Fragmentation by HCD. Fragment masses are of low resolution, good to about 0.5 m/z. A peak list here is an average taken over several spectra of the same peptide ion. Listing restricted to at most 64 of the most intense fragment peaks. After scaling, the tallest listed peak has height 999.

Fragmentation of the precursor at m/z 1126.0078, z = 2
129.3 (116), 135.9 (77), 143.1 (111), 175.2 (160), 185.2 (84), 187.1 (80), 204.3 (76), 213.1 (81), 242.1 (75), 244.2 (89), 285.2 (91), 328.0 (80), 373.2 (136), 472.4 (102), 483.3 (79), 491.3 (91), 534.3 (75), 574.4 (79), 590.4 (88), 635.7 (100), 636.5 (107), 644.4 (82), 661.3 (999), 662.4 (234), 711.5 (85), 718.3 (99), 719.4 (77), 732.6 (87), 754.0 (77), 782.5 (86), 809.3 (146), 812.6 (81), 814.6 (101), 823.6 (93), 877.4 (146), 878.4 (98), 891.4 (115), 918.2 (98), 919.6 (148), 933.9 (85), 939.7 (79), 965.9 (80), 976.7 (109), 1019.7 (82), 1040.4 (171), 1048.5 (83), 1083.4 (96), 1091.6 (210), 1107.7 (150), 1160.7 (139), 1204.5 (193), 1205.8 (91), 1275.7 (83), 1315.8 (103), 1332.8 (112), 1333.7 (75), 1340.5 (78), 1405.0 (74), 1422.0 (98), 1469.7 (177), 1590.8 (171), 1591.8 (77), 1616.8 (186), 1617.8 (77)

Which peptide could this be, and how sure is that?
{"GDAEVYFHQLDVTDPC(cam)SAAR": "almost certain, 99%"}

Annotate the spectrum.
175.2: y1, 661.3: y6, 877.4: y8, 976.7: y9, 1091.6: y10, 1204.5: y11, 1332.8: y12, 1469.7: y13, 1616.8: y14, 809.3: y14²⁺, 1040.4: y18²⁺, 244.2: b3, 373.2: b4, 472.4: b5, 782.5: b7, 919.6: b8, 1160.7: b10, 1275.7: b11, 1590.8: b14, 644.4: y6-NH3, 1315.8: y12-NH3, 891.4: a8, 662.4: y6 isotope, 878.4: y8 isotope, 1333.7: y12 isotope, 1591.8: b14 isotope, 1617.8: y14 isotope